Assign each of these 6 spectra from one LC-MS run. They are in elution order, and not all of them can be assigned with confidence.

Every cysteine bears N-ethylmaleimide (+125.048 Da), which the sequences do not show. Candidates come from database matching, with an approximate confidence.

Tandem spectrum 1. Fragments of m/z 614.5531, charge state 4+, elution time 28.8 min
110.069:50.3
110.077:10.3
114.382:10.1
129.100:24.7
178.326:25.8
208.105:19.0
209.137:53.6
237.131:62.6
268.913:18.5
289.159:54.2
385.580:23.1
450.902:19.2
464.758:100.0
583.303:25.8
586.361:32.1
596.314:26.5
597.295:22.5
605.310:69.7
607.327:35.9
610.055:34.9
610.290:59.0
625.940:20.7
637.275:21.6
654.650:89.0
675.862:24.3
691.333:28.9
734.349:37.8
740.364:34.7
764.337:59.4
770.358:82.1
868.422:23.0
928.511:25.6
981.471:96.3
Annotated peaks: 110.07 is imm(H) | 129.10 is y1-H2O | 209.14 is a2 | 237.13 is b2 | 450.90 is y13^3+ | 464.76 is y9^2+ | 607.33 is y12^2+ | 610.29 is p-NH3^4+ | 654.65 is y18^3+ | 675.86 is y13^2+ | 740.36 is y20^3+ | 764.34 is b13^2+ | 770.36 is b21^3+ | 868.42 is y16^2+ | 928.51 is y9 | 981.47 is y18^2+
Call: HVEQPEQQEHLGDGPIRTEGAK, 90%
Mods: none
Share of listed intensity explained: 64%
Observed mass: 2454.183 Da

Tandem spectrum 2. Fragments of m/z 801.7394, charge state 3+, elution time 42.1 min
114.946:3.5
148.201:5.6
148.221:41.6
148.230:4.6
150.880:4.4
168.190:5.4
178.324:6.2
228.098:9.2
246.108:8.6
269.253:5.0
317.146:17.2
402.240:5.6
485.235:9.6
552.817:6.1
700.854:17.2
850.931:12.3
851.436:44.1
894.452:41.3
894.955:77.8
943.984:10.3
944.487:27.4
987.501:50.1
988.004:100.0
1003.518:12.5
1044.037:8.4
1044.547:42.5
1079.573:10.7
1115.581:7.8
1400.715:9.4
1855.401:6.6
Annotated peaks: 228.10 is b3-H2O | 246.11 is b3 | 317.15 is b4 | 700.85 is y14^2+ | 850.93 is y17^2+ | 894.45 is y18^2+ | 894.96 is y18^2+ iso1 | 943.98 is y19^2+ | 987.50 is y20^2+ | 988.00 is y20^2+ iso1 | 1003.52 is b11 | 1044.04 is y21^2+ | 1079.57 is y22^2+ | 1400.72 is y14
Call: SSAALSVSGSRPPPSVASESSSSIR, 90%
Mods: none
Share of listed intensity explained: 63%
Observed mass: 2402.196 Da

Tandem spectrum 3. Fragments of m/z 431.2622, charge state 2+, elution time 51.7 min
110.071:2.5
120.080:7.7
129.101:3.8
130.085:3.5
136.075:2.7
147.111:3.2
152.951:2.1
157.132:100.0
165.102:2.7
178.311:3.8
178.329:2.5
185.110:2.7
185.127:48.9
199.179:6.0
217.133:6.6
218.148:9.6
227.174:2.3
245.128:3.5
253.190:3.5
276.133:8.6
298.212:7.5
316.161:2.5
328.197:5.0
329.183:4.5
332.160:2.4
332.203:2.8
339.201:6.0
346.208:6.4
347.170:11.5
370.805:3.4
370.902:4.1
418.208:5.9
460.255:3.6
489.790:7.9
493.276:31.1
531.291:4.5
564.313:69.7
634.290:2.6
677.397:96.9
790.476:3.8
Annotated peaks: 120.08 is imm(F) | 129.10 is y1-H2O | 130.09 is y1-NH3 | 147.11 is y1 | 157.13 is a2 | 185.13 is b2 | 199.18 is internal LL-CO | 218.15 is y2 | 227.17 is internal LL | 276.13 is internal FQ | 298.21 is b3 | 328.20 is y3-H2O | 329.18 is y3-NH3 | 339.20 is y6^2+ | 346.21 is y3 | 347.17 is internal AFQ | 418.21 is internal AFQA | 460.26 is internal LAFQ | 493.28 is y4 | 564.31 is y5 | 677.40 is y6 | 790.48 is y7
Call: ALLAFQAK, 99%
Mods: none
Share of listed intensity explained: 88%
Observed mass: 860.510 Da

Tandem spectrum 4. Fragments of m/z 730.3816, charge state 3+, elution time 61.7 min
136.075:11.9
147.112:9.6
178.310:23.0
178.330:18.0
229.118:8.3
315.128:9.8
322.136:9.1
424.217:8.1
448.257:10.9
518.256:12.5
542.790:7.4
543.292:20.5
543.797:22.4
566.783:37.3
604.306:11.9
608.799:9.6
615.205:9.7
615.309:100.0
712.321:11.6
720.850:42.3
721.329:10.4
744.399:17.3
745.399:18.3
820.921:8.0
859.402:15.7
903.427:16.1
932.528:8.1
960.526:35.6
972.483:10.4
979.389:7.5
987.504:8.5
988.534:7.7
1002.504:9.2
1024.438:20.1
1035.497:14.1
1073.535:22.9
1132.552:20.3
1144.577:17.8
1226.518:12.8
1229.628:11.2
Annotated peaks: 424.22 is internal PPAAS | 518.26 is y11^2+ | 566.78 is y12^2+ | 615.31 is y13^2+ | 932.53 is a9 | 960.53 is b9 | 1002.50 is y20-NH3^2+ | 1035.50 is y11 | 1132.55 is y12
Call: APHLFSPPIPPPAASTSASTSR, 60%
Observed mass: 2188.123 Da

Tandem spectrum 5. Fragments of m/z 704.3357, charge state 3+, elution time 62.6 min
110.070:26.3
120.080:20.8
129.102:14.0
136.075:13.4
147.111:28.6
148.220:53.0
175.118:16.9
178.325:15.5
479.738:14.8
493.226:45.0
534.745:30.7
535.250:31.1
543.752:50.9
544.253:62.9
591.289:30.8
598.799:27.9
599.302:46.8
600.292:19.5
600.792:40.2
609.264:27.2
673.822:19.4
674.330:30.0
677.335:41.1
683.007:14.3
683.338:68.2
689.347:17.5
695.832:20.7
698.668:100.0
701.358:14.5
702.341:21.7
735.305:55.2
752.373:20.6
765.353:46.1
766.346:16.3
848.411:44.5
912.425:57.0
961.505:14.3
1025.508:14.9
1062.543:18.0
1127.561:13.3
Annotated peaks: 110.07 is imm(H) | 120.08 is imm(F) | 175.12 is y1 | 493.23 is b8^2+ | 534.75 is b9-H2O^2+ | 535.25 is b9-H2O^2+ iso1 | 543.75 is b9^2+ | 544.25 is b9^2+ iso1 | 591.29 is b10-H2O^2+ | 600.29 is b10^2+ | 609.26 is y5 | 673.82 is b11^2+ | 674.33 is b11^2+ iso1 | 683.01 is p-CH4SO^3+ | 698.67 is p-NH3^3+ | 701.36 is y7-CH4SO | 702.34 is b12^2+ | 735.31 is b6 | 765.35 is y7 | 912.43 is y8 | 961.51 is y9-CH4SO | 1025.51 is y9
Call: SFNRDDLHTLFGVASEM[+15.9949]R, 90%
Mods: oxidation on M17
Share of listed intensity explained: 59%
Observed mass: 2109.985 Da

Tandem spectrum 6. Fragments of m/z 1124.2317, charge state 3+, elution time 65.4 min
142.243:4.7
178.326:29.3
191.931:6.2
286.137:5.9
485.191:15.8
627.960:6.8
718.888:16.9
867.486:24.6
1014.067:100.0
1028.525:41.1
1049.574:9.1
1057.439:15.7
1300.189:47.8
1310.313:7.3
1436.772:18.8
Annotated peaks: 485.19 is internal PEEE | 718.89 is y14^2+ | 867.49 is y17^2+ | 1014.07 is y20^2+ | 1028.53 is y30^3+ | 1049.57 is y21^2+ | 1300.19 is y26^2+ | 1436.77 is y14
Call: STVPEEEPESSTAPPVPTVPLTGHEATTAPLTK, 60%
Observed mass: 3369.673 Da

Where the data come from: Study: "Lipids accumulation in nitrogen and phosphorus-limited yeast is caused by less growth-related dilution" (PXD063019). Organisms in this study: Yarrowia lipolytica and Rhodotorula toruloides. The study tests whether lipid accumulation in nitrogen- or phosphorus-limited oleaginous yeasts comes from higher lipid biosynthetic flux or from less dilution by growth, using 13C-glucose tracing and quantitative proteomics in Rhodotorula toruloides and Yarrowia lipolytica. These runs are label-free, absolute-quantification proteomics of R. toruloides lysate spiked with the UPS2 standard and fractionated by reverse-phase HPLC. Sample details: strain: IFO0880; material: cells; method: label-free data-dependent acquisition, Orbitrap Fusion Lumos. Protein digestion was performed with trypsin. The peptide ions were fragmented by HCD.